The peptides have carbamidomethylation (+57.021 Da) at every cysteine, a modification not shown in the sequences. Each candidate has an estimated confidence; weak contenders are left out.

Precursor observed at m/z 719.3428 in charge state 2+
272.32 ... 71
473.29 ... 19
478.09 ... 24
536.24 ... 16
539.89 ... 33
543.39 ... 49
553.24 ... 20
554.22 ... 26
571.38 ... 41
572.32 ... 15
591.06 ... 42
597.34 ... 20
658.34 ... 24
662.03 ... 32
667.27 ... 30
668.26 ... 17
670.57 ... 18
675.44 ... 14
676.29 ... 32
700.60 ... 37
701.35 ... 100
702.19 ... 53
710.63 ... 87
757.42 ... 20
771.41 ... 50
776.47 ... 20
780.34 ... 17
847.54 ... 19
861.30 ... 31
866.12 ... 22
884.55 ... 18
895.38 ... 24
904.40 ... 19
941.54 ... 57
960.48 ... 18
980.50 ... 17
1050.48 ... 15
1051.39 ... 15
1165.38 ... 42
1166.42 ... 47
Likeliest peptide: DEDHGILDQFSR(+6) (confidence 0.99)
Modified residues: a heavy SILAC label on R12
Calculated mass: 1436.6628 Da
Precursor error: +5.8 ppm
Explained intensity: 39%
Cleavages seen: 8 of 11
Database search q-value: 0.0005
From protein: PALM2-AKAP2 fusion protein (Pakap, O54931)
Protein positions: 666-677
Organism: Mus musculus
Order taken from the database: Q9-R12
Fragment ions:
272.32 ... 71 [?]
473.29 ... 19 [?]
478.09 ... 24 [?]
536.24 ... 16 [b5-18]
539.89 ... 33 [y9^2]
543.39 ... 49 [y4]
553.24 ... 20 [?]
554.22 ... 26 [b5]
571.38 ... 41 [?]
572.32 ... 15 [?]
591.06 ... 42 [?]
597.34 ... 20 [y10^2]
658.34 ... 24 [y5]
662.03 ... 32 [y11^2]
667.27 ... 30 [b6]
668.26 ... 17 [b6 iso1]
670.57 ... 18 [?]
675.44 ... 14 [?]
676.29 ... 32 [?]
700.60 ... 37 [?]
701.35 ... 100 [?]
702.19 ... 53 [?]
710.63 ... 87 [precursor-18^2]
757.42 ... 20 [?]
771.41 ... 50 [y6]
776.47 ... 20 [?]
780.34 ... 17 [b7]
847.54 ... 19 [?]
861.30 ... 31 [?]
866.12 ... 22 [?]
884.55 ... 18 [y7]
895.38 ... 24 [b8]
904.40 ... 19 [?]
941.54 ... 57 [y8]
960.48 ... 18 [?]
980.50 ... 17 [?]
1050.48 ... 15 [?]
1051.39 ... 15 [?]
1165.38 ... 42 [?]
1166.42 ... 47 [?]

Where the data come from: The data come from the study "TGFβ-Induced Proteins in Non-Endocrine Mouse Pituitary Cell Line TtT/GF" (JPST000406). Source species: Mus musculus. The sample: strain: TtT/GF; material: cultured cells; silac mix: vehicle (light) and SB431542 TGFβ receptor I inhibitor (heavy); fraction: fraction 1. Proteins were proteolysed with trypsin. Spectra were acquired on LTQ Orbitrap. Fragment m/z values are accurate only to about 0.5.